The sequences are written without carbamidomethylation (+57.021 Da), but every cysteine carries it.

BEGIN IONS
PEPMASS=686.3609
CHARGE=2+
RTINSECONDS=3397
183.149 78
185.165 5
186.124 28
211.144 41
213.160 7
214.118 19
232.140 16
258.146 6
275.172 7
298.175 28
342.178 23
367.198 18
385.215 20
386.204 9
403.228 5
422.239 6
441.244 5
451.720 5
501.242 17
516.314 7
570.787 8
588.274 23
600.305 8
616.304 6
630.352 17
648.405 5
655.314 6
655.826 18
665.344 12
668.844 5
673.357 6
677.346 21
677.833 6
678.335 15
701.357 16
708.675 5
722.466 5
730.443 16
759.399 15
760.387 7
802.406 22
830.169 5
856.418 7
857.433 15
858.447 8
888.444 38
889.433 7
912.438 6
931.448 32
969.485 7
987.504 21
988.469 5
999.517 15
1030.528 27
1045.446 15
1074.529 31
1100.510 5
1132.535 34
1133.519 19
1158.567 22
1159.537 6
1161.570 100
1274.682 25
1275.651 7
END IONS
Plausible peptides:
1. PLSSVQ[+0.9840]ENIQQK: good
Mods: deamidation on Q6 | Formula: C58H98N16O22 | Calculated monoisotopic mass: 1370.7042 Da | Error: +2.2 ppm | Share of listed intensity explained: 46% | Source protein: Kinesin-like protein KIF11 (KIF11, P52732) | Residues: 746-757 | Observed mass: 1370.707 Da | Stretches of unproven order: P1-L2, Q11-K12
Fragment ions: y10 (1161.570), a2 (183.149), b2 (211.144), y7 (888.444), y9 (1074.529), b3 (298.175), precursor-H2O²⁺ (677.346), y8 (987.504), b4 (385.215), b4-H2O (367.198), y5 (630.352), y6 (759.399), y3-NH3 (386.204), y2 (275.172), b9 (969.485), y4 (516.314), b8 (856.418), y2-NH3 (258.146), precursor-NH3²⁺ (677.833), y3 (403.228)

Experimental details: The sample was sourced from Homo sapiens. Sample conditions: run type: fraction series; material: cell lysate tryptic digest; method: 2D SCX-RP UHPLC-MS/MS, long gradients; fraction: SCX 20 mM salt step. Peptides were generated by digestion with trypsin. Spectra were acquired by HCD fragmentation.